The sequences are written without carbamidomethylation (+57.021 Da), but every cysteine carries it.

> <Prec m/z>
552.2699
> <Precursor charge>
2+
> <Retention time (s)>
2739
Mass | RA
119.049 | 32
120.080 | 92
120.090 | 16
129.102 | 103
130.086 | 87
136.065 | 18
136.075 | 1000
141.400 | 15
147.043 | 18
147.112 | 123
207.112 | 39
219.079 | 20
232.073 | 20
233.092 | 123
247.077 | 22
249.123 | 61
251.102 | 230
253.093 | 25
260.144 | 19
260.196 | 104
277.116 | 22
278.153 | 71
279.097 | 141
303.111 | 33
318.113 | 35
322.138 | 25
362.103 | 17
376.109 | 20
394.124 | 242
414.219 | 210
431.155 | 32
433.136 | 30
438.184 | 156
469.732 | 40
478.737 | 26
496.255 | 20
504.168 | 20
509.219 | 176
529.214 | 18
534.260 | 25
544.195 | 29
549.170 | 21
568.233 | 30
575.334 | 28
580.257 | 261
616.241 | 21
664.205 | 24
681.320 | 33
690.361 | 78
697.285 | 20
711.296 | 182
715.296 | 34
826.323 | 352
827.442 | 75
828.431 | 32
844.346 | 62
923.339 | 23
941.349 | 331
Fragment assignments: 147.112 [y1 +K]; 260.196 [y2 +L]; 575.334 [y5 +SVE]; 690.361 [y6 +D]; 827.442 [y7 +H]; 414.219 [y7++]; 478.737 [y8++ +E]; 277.116 [b2 +FE]; 529.214 [b4 +HD]; 616.241 [b5 +S]; 715.296 [b6 +V]; 844.346 [b7 +E]; 129.102 [y1-H2O]; 130.086 [y1-NH3]; 469.732 [y8-H2O++]; 697.285 [b6-H2O]; 826.323 [b7-H2O]; 249.123 [a2]; 120.080 [F immonium]
Peptide call: FEHDSVELK (99%)
Modified residues: none | Molecular formula: C49H74N12O17 | Share of listed intensity explained: 30% | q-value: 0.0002 | Order not fixed by the main ion series: none

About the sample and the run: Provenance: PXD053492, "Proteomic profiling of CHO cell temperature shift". Species sampled: Cricetulus griseus. The sample: strain: CHO-K1 (monoclonal antibody producing); material: cells; medium: SFM-II; treatment: temperature shift to 31 °C. Proteolysis: trypsin. Fragmentation by HCD; spectra measured on Orbitrap Eclipse.